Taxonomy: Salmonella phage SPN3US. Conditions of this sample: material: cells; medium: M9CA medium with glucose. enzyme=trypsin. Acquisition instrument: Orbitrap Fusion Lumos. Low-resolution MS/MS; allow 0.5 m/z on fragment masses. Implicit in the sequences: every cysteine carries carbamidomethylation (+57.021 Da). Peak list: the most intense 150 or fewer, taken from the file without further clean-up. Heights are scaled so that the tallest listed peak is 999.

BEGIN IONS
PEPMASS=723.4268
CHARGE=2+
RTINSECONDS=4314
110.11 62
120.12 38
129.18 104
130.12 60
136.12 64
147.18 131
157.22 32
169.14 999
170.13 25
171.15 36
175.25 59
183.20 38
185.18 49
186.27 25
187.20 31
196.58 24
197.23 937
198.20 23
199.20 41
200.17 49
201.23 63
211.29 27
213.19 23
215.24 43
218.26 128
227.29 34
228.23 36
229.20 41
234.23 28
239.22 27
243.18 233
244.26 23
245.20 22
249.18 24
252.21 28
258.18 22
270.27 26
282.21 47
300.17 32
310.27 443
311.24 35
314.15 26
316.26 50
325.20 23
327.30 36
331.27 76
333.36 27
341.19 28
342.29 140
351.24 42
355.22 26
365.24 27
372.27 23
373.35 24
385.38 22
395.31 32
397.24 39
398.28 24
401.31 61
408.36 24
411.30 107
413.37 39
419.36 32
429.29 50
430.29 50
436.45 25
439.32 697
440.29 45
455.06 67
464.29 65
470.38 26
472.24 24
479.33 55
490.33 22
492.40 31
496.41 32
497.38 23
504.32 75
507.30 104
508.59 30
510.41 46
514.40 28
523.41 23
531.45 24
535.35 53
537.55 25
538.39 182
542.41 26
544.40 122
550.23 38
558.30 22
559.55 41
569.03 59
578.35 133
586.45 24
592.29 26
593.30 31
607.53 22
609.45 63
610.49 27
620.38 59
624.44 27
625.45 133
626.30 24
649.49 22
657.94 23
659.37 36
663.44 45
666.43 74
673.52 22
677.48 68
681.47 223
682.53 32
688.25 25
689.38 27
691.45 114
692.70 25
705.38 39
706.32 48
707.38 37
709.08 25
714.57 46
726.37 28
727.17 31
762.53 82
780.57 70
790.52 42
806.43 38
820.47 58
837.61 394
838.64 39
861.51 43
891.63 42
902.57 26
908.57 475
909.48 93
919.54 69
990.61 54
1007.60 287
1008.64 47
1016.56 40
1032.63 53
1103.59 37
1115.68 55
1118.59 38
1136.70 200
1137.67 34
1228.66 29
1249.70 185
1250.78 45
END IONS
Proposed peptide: (+26.02)-AVLEVAGVHNVLAK
ID confidence: probable
Runners-up: nothing close
PTMs: an acetaldehyde adduct on the N-terminus
Monoisotopic mass: 1444.8402 Da
Error: -0.8 ppm
Share of listed intensity explained: 61%
Backbone bonds with an ion: 12 of 13
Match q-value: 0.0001
Residues the ladder does not order: A1-V2
Marked peaks: 147.18 -> y1 | 218.26 -> y2 | 331.27 -> y3 | 430.29 -> y4 | 544.40 -> y5 | 681.47 -> y6 | 780.57 -> y7 | 837.61 -> y8 | 908.57 -> y9 | 1007.60 -> y10 | 1136.70 -> y11 | 1249.70 -> y12 | 625.45 -> y12 2+ | 197.23 -> b2 | 310.27 -> b3 | 439.32 -> b4 | 538.39 -> b5 | 609.45 -> b6 | 666.43 -> b7 | 902.57 -> b9 | 1016.56 -> b10 | 1115.68 -> b11 | 129.18 -> y1-H2O | 200.17 -> y2-H2O | 413.37 -> y4-NH3 | 663.44 -> y6-H2O | 762.53 -> y7-H2O | 990.61 -> y10-NH3 | 169.14 -> a2 | 411.30 -> a4 | 510.41 -> a5 | 110.11 -> immonium H | 440.29 -> b4 isotope | 610.49 -> b6 isotope | 682.53 -> y6 isotope | 838.64 -> y8 isotope | 909.48 -> y9 isotope | 1008.64 -> y10 isotope | 1137.67 -> y11 isotope | 1250.78 -> y12 isotope